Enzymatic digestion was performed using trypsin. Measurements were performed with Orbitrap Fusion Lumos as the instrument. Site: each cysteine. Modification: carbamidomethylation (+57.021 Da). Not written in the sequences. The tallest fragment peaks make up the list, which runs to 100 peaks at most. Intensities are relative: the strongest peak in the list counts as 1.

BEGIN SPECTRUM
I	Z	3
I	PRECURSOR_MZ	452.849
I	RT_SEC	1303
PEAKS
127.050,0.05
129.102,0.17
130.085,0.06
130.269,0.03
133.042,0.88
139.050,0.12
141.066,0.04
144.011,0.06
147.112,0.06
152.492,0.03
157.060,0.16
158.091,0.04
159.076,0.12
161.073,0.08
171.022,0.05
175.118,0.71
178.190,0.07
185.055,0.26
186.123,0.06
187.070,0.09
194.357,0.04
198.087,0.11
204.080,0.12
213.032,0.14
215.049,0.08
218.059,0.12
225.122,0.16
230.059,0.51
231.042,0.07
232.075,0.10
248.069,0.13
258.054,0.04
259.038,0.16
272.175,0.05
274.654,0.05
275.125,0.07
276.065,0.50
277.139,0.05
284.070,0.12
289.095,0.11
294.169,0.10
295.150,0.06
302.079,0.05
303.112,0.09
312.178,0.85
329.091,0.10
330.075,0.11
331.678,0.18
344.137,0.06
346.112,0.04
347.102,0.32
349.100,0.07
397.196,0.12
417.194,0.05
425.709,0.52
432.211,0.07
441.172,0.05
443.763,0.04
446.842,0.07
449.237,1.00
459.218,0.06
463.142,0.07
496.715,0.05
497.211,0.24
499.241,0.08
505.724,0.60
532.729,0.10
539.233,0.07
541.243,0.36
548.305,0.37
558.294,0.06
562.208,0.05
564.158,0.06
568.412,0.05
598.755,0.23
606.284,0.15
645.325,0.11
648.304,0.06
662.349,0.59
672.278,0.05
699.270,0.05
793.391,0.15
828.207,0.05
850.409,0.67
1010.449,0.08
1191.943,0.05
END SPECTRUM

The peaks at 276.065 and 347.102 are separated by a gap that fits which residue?
The spacing of 71.037 matches alanine (A), whose residue mass is 71.037.

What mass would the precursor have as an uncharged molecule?
By the relation M = (m/z − 1.00728) × 3, M is 1355.525 Da.

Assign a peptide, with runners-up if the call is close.
CDACGMNVHHR 0.99

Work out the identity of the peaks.
175.12 (y1) | 312.18 (y2) | 449.24 (y3) | 225.12 (y3(2+)) | 548.31 (y4) | 274.65 (y4(2+)) | 662.35 (y5) | 331.68 (y5(2+)) | 793.39 (y6) | 397.20 (y6(2+)) | 850.41 (y7) | 425.71 (y7(2+)) | 1010.45 (y8) | 505.72 (y8(2+)) | 541.24 (y9(2+)) | 598.76 (y10(2+)) | 276.07 (b2) | 347.10 (b3) | 564.16 (b5) | 158.09 (y1-17) | 294.17 (y2-18) | 295.15 (y2-17) | 432.21 (y3-17) | 645.33 (y5-17) | 417.19 (y7-17(2+)) | 497.21 (y8-17(2+)) | 532.73 (y9-17(2+)) | 258.05 (b2-18) | 329.09 (b3-18) | 133.04 (a1) | 248.07 (a2) | 446.84 (precursor-18(3+)) | 159.08 (internal DA-28) | 187.07 (internal DA) | 204.08 (internal AC-28) | 218.06 (internal CG) | 232.08 (internal AC) | 275.13 (internal HH) | 289.10 (internal ACG) | 303.11 (internal GMN) | 349.10 (internal CGM) | 463.14 (internal CGMN)

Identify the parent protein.
Protein kinase C theta type (PRKCQ, Q04759), residues 262 to 272.

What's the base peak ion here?
mz=449.237; ion=y3; description=the last 3 residues (HHR), charge 1+

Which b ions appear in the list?
b2, b3 and b5.